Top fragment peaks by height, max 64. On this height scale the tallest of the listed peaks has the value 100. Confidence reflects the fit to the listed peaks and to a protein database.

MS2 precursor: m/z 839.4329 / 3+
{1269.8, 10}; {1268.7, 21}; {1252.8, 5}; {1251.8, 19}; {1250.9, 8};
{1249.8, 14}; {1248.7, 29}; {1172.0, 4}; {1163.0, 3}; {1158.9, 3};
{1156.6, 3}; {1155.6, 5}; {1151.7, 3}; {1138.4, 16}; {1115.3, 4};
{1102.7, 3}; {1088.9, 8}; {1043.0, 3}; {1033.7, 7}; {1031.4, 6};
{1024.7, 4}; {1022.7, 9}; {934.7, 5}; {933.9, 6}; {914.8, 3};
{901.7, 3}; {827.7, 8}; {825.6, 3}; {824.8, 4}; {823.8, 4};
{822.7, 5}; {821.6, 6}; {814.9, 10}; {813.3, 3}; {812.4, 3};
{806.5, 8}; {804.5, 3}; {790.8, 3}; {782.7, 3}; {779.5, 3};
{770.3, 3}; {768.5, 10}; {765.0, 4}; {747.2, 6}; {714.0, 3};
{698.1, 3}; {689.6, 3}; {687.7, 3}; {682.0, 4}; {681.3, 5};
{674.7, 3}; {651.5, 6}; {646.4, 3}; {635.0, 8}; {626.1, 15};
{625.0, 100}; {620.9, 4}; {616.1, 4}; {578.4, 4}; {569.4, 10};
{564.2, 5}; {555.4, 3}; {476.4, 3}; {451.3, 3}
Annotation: y(3)+ 451.3 | b(5)+ 569.4 | y(11)++ 625.0 | b(10)++ 635.0 | y(5)+ 651.5 | y(6)+ 779.5 | y(9)+ 1022.7 | b(18)++ 1033.7 | b(19)++ 1115.3 | y(19)++ 1138.4 | y(11)+ 1248.7 | y(11)+ M+1 1249.8 | b(10)-NH3+ 1251.8 | b(10)-NH3+ M+1 1252.8 | b(10)+ 1268.7 | b(10)+ M+1 1269.8
Best candidate: QLVDLEREWVPEGEGQSLYIR (unlikely); QLVDIERDWIPEGEGQSLYIR (unlikely); QLVDLERDWIPEGEGQSLYIR (unlikely)

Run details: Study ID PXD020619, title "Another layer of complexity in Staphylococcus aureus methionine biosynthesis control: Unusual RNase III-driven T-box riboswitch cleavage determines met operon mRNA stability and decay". Biological source: Staphylococcus aureus subsp. aureus str. Newman. Proteins were digested with trypsin. Fragmentation: CID. Expect fragment mass errors of up to 0.5 m/z.